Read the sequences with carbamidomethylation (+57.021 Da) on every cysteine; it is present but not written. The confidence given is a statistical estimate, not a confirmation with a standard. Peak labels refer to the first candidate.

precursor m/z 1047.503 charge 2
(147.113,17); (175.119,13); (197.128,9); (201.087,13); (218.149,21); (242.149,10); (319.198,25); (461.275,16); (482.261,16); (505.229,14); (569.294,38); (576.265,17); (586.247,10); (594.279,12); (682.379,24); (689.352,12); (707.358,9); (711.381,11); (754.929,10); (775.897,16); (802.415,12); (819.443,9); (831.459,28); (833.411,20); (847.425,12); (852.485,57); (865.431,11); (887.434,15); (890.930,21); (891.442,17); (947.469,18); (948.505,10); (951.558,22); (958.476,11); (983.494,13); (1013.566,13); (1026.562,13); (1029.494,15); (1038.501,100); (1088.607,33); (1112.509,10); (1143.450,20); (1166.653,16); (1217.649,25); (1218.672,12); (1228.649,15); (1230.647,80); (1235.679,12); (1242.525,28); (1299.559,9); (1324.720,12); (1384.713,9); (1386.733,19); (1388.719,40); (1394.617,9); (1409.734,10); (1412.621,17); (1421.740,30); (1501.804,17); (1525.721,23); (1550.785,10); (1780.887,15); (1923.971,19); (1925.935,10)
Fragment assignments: 147.113 = y1; 201.087 = b2; 218.149 = y2; 319.198 = y3; 482.261 = y4; 569.294 = y5; 682.379 = y6; 711.381 = y13^2+; 775.897 = y14^2+; 833.411 = y15^2+; 852.485 = y8; 890.930 = y16^2+; 947.469 = y17^2+; 951.558 = y9; 1038.501 = precursor-18^2+; 1088.607 = y10; 1143.450 = b10; 1217.649 = y11; 1242.525 = b11; 1299.559 = b12; 1394.617 = b13-18; 1412.621 = b13; 1421.740 = y13; 1525.721 = b14; 1550.785 = y14
Peptide call: EALDDEGFEHVGIISYTAK
Match probability: 99%
Formula: C93H140N22O33
Explained intensity: 51%
Precursor neutral mass: 2092.991 Da
Residues whose order the peaks leave open: E1-A2, G7-F8

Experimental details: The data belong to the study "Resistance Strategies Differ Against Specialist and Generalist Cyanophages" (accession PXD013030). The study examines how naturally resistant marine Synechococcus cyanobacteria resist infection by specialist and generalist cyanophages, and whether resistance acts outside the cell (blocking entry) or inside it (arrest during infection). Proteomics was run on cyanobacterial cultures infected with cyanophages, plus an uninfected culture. Sample conditions: organism: Synechococcus; treatment: cyanophage infection. Proteolysis was carried out with trypsin. Spectra from Q Exactive, fragmentation method HCD.